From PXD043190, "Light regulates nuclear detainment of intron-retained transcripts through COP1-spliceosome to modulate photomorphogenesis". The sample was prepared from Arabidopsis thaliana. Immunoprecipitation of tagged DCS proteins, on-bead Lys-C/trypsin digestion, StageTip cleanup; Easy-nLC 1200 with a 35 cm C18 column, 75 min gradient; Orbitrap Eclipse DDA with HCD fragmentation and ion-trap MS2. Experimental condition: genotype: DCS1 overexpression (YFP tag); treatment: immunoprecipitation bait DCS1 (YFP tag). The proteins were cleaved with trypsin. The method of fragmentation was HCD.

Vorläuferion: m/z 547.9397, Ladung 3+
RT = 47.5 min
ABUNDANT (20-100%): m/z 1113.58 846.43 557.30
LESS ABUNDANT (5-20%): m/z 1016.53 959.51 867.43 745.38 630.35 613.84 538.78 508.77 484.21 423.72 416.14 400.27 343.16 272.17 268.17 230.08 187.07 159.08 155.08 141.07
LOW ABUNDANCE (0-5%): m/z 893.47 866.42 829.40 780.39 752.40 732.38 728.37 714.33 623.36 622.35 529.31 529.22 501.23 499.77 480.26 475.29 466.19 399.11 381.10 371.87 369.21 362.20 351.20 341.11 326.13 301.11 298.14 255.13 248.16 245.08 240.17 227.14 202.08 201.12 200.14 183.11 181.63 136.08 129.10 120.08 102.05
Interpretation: GENDLPGLTDTEKPR
How sure: very high
Runners-up: nothing close
Modifications: none
Intensity explained: 74%
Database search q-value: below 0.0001
Observed mass: 1640.797 Da
Residues whose order the peaks leave open: G1-E2, P14-R15
Fragment matches: E immonium at 102.05, internal-PG at 155.08, a2 at 159.08, b2 at 187.07, internal-ND-28 at 202.08, internal-ND at 230.08, internal-LPG at 268.17, y2 at 272.17, b3 at 301.11, internal-PGLT at 369.21, b4-17 at 399.11, y3 at 400.27, b4 at 416.14, y7^2+ at 423.72, y8^2+ at 480.26, y9-18^2+ at 499.77, a5 at 501.23, y9^2+ at 508.77, b5 at 529.22, y4 at 529.31, y10^2+ at 557.30, y11^2+ at 613.84, y5 at 630.35, y13^2+ at 728.37, y6 at 745.38, y7-17 at 829.40, y7 at 846.43, y8 at 959.51, y9 at 1016.53, y10 at 1113.58
Apparently also in the isolation window: QVDEFLNTK (2+, m/z 547.28): y2 at 248.16, b3 at 343.16, y3 at 362.20, y4 at 475.29, y5 at 622.35, y7 at 866.42